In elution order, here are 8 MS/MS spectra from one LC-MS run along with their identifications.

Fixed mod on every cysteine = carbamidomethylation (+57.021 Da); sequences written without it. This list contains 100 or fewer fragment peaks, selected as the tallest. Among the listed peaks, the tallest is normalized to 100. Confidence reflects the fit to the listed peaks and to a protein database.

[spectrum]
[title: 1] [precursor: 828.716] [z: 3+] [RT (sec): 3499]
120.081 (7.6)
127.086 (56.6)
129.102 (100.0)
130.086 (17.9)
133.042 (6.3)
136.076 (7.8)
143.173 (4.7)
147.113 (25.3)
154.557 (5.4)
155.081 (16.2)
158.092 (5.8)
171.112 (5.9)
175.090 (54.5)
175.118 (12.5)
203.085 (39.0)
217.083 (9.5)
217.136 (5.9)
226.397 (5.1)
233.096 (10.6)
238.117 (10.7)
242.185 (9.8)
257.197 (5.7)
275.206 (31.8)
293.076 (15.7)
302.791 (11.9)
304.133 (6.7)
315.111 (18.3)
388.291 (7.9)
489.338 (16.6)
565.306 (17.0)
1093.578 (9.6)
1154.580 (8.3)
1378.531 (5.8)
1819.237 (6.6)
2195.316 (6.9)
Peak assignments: 147.113 [y1], 275.206 [y2], 388.291 [y3], 489.338 [y4], 203.085 [b2], 304.133 [b3], 129.102 [y1-H2O], 130.086 [y1-NH3], 257.197 [y2-H2O], 175.090 [a2], 315.111 [int(PGC)], 133.042 [C(cam) immonium]
ID: AMTPGCTTQACGLRDEMDTLKK
Confidence in the match: 90%
Other contenders: none
Modified residues: only the fixed ones
Intensity explained: 56%
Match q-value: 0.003
Protein: thioredoxin-dependent peroxiredoxin (bcp, B4EY80)
Residues: 41-62

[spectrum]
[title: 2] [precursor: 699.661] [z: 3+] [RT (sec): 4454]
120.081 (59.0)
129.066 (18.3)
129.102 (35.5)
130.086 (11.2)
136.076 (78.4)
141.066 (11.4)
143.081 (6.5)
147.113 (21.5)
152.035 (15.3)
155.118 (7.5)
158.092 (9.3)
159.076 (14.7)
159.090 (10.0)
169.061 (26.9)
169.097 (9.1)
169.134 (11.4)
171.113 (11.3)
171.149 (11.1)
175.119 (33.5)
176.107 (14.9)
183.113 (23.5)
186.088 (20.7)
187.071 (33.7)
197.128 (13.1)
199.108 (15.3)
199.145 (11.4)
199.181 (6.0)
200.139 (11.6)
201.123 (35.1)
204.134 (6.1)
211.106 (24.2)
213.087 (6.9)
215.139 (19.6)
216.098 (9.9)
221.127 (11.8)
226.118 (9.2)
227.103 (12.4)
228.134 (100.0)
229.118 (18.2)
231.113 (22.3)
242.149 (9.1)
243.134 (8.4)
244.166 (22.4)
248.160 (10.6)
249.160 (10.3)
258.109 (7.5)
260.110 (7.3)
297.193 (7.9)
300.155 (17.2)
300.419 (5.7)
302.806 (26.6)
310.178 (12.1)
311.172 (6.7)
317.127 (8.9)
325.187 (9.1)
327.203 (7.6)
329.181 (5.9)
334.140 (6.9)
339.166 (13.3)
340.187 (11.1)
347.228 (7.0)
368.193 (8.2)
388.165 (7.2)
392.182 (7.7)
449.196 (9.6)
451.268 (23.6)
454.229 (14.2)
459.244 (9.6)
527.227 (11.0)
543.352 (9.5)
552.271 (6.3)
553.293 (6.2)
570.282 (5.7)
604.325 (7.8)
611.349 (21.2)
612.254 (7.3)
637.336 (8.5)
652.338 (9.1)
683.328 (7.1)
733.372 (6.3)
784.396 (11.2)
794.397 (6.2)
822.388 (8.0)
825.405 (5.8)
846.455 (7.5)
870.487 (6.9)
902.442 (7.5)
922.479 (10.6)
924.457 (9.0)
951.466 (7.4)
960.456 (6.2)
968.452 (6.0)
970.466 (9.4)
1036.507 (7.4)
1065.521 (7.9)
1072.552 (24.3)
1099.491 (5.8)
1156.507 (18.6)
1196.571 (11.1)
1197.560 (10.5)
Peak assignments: 175.119 [y1], 451.268 [y3], 637.336 [y5], 784.396 [y6], 970.466 [y8], 1099.491 [y9], 1196.571 [y10], 186.088 [b2], 169.061 [b2-NH3], 158.092 [a2], 300.155 [int(ADI)], 334.140 [int(GEF)], 392.182 [int(DIY)], 120.081 [F immonium], 136.076 [Y immonium]
ID: GQPTVM[Oxidation]RDPEGEFADIYR
Confidence in the match: 90%
Other contenders: none
Modified residues: oxidation on M6
Intensity explained: 23%
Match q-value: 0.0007
Protein: Iron-sulfur cluster carrier protein (PMI0648, B4ESY7)
Residues: 327-344

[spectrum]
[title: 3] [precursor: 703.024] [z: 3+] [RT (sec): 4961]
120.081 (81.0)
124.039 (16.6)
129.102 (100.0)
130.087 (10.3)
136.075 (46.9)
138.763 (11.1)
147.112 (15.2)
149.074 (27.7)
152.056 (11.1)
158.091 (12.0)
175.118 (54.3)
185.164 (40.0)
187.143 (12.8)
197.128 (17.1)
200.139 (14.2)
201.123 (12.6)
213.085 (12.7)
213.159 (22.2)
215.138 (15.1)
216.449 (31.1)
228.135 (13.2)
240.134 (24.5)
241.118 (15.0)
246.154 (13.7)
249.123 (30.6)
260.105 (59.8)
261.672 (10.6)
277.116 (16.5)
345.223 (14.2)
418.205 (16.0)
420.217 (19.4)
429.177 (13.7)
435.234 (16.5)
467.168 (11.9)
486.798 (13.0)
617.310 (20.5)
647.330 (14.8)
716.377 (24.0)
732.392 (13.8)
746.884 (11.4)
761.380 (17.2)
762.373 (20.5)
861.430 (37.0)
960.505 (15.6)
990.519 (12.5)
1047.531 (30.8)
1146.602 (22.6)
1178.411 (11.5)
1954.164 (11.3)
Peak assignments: 175.118 [y1], 246.154 [y2], 617.310 [y5], 716.377 [y6], 746.884 [y12++], 158.091 [y1-NH3], 240.134 [b2-H2O], 241.118 [b2-NH3], 120.081 [F immonium], 136.075 [Y immonium]
ID: KEELDTYRNELVSHFAR
Confidence in the match: 90%
Other contenders: none
Modified residues: none
Intensity explained: 27%
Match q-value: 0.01
Protein: Z-ring associated protein G (PMI3667, B4EXL7)
Residues: 42-58

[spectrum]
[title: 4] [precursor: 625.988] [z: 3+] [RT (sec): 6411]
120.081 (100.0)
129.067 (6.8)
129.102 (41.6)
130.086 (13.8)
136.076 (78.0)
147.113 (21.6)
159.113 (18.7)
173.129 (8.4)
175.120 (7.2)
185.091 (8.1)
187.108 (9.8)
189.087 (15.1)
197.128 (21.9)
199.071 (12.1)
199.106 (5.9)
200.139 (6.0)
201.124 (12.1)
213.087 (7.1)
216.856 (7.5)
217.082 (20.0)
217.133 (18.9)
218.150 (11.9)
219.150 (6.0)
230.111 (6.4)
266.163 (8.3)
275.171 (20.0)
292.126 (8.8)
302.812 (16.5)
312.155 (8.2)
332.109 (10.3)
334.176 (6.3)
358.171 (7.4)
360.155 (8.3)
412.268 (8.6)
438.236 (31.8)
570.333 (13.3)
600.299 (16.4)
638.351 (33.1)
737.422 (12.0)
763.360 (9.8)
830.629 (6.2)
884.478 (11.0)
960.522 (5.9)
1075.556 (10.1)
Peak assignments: 147.113 [y1], 218.150 [y2], 275.171 [y3], 438.236 [y4], 638.351 [y6], 737.422 [y7], 884.478 [y8], 600.299 [b5], 763.360 [b6], 129.102 [y1-H2O], 130.086 [y1-NH3], 200.139 [y2-H2O], 201.124 [y2-NH3], 129.067 [int(GA)], 159.113 [int(VS-CO)], 187.108 [int(VS)], 334.176 [int(FVS)], 120.081 [F immonium], 136.076 [Y immonium]
ID: KNIDEYTQFVSIYGAK
Confidence in the match: 99%
Other contenders: none
Modified residues: none
Intensity explained: 64%
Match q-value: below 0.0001
Protein: Aspartate--tRNA ligase (aspS, B4ETP3)
Residues: 332-347

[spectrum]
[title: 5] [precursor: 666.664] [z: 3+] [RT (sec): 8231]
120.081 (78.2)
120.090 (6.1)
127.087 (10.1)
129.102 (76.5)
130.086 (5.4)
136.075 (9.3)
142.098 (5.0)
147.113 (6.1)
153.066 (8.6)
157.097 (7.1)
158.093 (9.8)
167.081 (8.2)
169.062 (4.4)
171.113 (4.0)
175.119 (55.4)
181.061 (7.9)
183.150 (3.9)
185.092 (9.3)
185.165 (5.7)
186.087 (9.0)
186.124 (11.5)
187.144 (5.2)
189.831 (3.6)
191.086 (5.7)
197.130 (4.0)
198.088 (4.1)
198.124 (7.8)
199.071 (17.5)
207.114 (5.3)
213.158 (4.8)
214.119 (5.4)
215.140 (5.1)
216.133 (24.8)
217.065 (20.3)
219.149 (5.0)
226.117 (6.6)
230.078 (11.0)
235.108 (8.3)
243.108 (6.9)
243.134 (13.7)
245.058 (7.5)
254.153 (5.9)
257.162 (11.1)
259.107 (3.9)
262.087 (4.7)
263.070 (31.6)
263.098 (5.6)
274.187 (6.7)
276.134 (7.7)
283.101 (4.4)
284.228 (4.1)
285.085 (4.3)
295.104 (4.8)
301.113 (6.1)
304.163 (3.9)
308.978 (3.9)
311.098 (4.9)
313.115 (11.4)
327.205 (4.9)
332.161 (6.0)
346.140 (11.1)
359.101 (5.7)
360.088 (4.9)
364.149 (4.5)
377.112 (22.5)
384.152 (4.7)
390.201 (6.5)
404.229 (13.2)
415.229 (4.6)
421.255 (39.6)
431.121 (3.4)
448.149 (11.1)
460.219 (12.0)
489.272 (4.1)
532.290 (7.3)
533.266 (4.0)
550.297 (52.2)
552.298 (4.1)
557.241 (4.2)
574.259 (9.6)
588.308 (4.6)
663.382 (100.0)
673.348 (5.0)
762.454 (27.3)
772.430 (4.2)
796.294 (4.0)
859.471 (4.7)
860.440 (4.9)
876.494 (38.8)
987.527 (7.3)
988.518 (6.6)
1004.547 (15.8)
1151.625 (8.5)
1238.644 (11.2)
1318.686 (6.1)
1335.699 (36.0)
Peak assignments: 175.119 [y1], 274.187 [y2], 421.255 [y3], 550.297 [y4], 663.382 [y5], 762.454 [y6], 876.494 [y7], 1004.547 [y8], 1151.625 [y9], 1238.644 [y10], 1335.699 [y11], 263.070 [b2], 377.112 [b3], 448.149 [b4], 158.093 [y1-NH3], 257.162 [y2-NH3], 404.229 [y3-NH3], 532.290 [y4-H2O], 533.266 [y4-NH3], 859.471 [y7-NH3], 987.527 [y8-NH3], 1318.686 [y11-NH3], 199.071 [b2-CH4SO], 245.058 [b2-H2O], 313.115 [b3-CH4SO], 359.101 [b3-H2O], 360.088 [b3-NH3], 384.152 [b4-CH4SO], 431.121 [b4-NH3], 157.097 [int(PS-CO)], 167.081 [int(PS-H2O)], 185.092 [int(PS)], 185.165 [int(VL-CO)], 186.087 [int(NA)], 186.124 [int(NV-CO)], 198.124 [int(SK-H2O)], 207.114 [int(SF-CO)], 213.158 [int(VL)], 214.119 [int(NV)], 215.140 [int(LE-CO)], 216.133 [int(SK)], 230.078 [int(DN)], 235.108 [int(SF)], 243.108 [int(QN)], 243.134 [int(LE)], 276.134 [int(FQ)], 301.113 [int(DNA)], 327.205 [int(NVL)], 332.161 [int(PSF)], 390.201 [int(LEF)], 460.219 [int(PSFQ)], 489.272 [int(VLEF)], 574.259 [int(PSFQN)], 120.081 [F immonium]
ID: M[Oxidation]DNASKPSFQNVLEFVR
Confidence in the match: 99%
Other contenders: none
Modified residues: oxidation on M1
Intensity explained: 73%
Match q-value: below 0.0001
Protein: Pole-localizer protein TmaR (tmaR, B4ETB9)
Residues: 1-17

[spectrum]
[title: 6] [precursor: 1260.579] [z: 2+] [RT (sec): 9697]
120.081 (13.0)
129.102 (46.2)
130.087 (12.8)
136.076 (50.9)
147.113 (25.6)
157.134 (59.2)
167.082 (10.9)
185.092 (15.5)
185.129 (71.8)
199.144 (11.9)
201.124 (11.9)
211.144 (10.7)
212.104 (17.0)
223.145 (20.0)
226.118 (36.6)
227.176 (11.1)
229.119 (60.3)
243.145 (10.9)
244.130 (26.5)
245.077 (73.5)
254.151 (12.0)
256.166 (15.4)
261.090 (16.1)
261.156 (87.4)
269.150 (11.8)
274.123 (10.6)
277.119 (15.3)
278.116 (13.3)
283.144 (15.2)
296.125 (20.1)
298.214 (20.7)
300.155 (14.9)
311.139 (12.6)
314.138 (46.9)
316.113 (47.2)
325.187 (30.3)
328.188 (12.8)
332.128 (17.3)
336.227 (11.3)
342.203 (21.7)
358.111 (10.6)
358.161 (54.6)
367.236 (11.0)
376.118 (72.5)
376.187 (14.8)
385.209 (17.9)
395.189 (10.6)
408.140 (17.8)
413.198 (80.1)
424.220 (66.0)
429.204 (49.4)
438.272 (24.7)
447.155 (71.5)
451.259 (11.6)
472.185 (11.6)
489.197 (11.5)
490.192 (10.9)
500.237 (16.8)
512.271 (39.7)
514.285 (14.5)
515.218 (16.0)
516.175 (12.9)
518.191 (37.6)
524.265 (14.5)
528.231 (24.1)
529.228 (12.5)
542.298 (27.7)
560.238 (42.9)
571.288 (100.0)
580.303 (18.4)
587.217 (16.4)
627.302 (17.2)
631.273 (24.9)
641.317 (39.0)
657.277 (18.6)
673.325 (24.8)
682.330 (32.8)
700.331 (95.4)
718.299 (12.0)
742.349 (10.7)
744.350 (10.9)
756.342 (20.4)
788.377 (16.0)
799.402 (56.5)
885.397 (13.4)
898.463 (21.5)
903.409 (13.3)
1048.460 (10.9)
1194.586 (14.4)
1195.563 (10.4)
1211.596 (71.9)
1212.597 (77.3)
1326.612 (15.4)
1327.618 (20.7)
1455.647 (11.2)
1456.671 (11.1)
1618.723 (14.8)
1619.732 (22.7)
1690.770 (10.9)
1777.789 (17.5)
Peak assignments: 147.113 [y1], 261.156 [y2], 424.220 [y3], 571.288 [y4], 700.331 [y5], 799.402 [y6], 898.463 [y7], 1211.596 [y10], 1326.612 [y11], 1455.647 [y12], 1618.723 [y13], 185.129 [b2], 298.214 [b3], 673.325 [b6], 744.350 [b7], 129.102 [y1-H2O], 130.087 [y1-NH3], 243.145 [y2-H2O], 244.130 [y2-NH3], 682.330 [y5-H2O], 1194.586 [y10-NH3], 524.265 [b5-H2O], 157.134 [a2], 328.188 [int(EVV)], 332.128 [int(EMA)], 342.203 [int(LID)], 358.161 [int(IDE)], 376.118 [int(DEM)], 376.187 [int(VEF)], 408.140 [int(YED)], 447.155 [int(DEMA)], 512.271 [int(PSEVV)], 641.317 [int(PSEVVE)], 120.081 [F immonium], 136.076 [Y immonium], 1212.597 [y10 13C], 1327.618 [y11 13C], 1619.732 [y13 13C]
ID: ALIDEMASAYEDPSEVVEFYNK
Confidence in the match: 99%
Other contenders: none
Modified residues: none
Intensity explained: 53%
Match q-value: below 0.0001
Protein: Trigger factor (tig, B4EU52)
Residues: 369-390

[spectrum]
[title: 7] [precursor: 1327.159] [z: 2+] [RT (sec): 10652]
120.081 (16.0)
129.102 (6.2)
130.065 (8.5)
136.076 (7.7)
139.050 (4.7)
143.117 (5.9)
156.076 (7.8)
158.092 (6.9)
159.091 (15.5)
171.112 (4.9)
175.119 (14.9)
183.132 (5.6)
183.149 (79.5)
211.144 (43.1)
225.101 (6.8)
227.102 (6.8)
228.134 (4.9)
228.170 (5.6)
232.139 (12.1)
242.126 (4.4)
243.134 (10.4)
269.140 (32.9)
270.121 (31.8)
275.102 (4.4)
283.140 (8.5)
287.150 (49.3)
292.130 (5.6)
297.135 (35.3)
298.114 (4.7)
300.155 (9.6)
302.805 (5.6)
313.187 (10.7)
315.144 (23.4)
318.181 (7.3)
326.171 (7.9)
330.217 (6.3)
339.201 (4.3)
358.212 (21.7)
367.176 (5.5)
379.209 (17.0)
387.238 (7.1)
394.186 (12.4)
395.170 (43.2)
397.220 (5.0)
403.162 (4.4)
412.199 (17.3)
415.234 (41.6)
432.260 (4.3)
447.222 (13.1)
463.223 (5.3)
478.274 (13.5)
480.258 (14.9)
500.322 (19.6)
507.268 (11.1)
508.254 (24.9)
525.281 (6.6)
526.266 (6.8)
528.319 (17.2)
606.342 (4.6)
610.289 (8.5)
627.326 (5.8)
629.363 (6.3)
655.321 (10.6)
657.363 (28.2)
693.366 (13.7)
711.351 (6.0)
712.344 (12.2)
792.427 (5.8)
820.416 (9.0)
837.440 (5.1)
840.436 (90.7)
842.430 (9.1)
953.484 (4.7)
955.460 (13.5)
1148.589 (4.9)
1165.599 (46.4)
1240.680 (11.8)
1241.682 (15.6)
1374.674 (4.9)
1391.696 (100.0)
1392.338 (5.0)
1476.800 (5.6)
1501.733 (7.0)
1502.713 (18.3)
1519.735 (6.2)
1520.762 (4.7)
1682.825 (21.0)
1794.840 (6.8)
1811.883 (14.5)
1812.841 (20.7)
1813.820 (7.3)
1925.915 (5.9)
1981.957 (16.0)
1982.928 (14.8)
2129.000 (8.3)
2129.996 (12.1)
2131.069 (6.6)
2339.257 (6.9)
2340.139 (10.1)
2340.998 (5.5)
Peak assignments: 175.119 [y1], 232.139 [y2], 379.209 [y3], 478.274 [y4], 606.342 [y5], 693.366 [y6], 840.436 [y7], 955.460 [y8], 1165.599 [y10], 1391.696 [y12], 1519.735 [y13], 1682.825 [y14], 1811.883 [y15], 1981.957 [y17], 2129.000 [y18], 315.144 [b2], 412.199 [b3], 525.281 [b4], 158.092 [y1-NH3], 1148.589 [y10-NH3], 1374.674 [y12-NH3], 1501.733 [y13-H2O], 1502.713 [y13-NH3], 1794.840 [y15-NH3], 297.135 [b2-H2O], 298.114 [b2-NH3], 394.186 [b3-H2O], 395.170 [b3-NH3], 507.268 [b4-H2O], 508.254 [b4-NH3], 655.321 [b5-NH3], 711.351 [b6-H2O], 712.344 [b6-NH3], 953.484 [b8-H2O], 287.150 [a2], 143.117 [int(GI-CO)], 171.112 [int(GI)], 183.149 [int(PI-CO)], 211.144 [int(PI)], 227.102 [int(PE)], 228.134 [int(QV)], 243.134 [int(IE)], 292.130 [int(YQ)], 300.155 [int(GIE)], 318.181 [int(IFG)], 326.171 [int(PID)], 358.212 [int(PIF)], 397.220 [int(WPI)], 415.234 [int(PIFG)], 447.222 [int(FGIE)], 528.319 [int(PIFGI)], 657.363 [int(PIFGIE)], 120.081 [F immonium], 136.076 [Y immonium], 159.091 [W immonium], 2129.996 [y18 13C]
ID: QWPIFGIEYQPEPIDFSQVFGR
Confidence in the match: 99%
Other contenders: none
Modified residues: none
Intensity explained: 73%
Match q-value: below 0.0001
Protein: tRNA (guanine-N(7)-)-methyltransferase (trmB, B4EUQ9)
Residues: 41-62

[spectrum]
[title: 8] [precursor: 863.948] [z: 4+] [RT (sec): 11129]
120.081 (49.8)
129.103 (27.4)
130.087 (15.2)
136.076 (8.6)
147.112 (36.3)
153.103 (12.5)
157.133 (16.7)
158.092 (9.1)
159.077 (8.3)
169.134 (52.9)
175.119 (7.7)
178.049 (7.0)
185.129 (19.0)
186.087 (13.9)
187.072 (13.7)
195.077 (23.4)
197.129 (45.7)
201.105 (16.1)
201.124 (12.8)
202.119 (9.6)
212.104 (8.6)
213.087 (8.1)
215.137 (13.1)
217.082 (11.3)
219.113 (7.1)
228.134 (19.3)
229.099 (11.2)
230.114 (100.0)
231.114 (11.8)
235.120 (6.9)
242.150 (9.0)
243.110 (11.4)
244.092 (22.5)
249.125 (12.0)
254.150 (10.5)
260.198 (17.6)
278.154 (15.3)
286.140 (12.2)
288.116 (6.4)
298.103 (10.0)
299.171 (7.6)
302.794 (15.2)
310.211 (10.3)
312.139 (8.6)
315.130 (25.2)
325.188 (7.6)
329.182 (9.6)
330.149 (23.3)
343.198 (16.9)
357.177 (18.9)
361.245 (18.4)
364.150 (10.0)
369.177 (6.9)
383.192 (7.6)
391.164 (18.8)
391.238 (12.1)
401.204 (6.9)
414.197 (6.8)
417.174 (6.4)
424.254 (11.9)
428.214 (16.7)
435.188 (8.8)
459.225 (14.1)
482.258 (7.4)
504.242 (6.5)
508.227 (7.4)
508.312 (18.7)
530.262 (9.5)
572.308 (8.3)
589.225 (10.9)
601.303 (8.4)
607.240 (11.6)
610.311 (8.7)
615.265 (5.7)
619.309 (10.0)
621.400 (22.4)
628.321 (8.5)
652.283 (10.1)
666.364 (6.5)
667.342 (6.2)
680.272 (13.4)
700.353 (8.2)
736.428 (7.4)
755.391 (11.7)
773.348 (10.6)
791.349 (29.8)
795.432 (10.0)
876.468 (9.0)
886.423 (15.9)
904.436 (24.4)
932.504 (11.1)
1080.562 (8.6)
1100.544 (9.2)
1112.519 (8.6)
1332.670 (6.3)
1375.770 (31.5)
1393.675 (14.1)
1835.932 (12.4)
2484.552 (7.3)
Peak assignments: 147.112 [y1], 260.198 [y2], 361.245 [y3], 508.312 [y4], 621.400 [y5], 736.428 [y6], 1375.770 [y12], 185.129 [b2], 401.204 [b4], 619.309 [b6], 791.349 [b8], 904.436 [b9], 1100.544 [b11], 129.103 [y1-H2O], 130.087 [y1-NH3], 254.150 [b3-H2O], 383.192 [b4-H2O], 530.262 [b5-H2O], 601.303 [b6-H2O], 773.348 [b8-H2O], 886.423 [b9-H2O], 157.133 [a2], 243.110 [int(NAG)], 244.092 [int(AGD)], 286.140 [int(GDI)], 299.171 [int(INA)], 310.211 [int(IPV)], 325.188 [int(QTL-H2O)], 343.198 [int(QTL)], 357.177 [int(AGDI)], 364.150 [int(SEF)], 391.164 [int(FAGD)], 414.197 [int(PSQT)], 424.254 [int(PVIN)], 435.188 [int(ASEF)], 120.081 [F immonium]
ID: LASEFAGDIPVINAGDGANQHPSQTLLDLFTIK
Confidence in the match: 90%
Other contenders: none
Modified residues: none
Intensity explained: 41%
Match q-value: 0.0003
Protein: Aspartate carbamoyltransferase catalytic subunit (pyrB, B4F2M2)
Residues: 115-147

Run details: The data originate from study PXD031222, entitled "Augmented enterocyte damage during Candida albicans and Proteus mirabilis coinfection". Organisms in this study: Candida albicans and Proteus mirabilis HI4320. Recorded for this sample: strain: HI4320; medium: KBM cell culture medium; treatment: none (unconditioned medium); time: 5 h. The digest was prepared with trypsin. Data were collected on Q Exactive HF.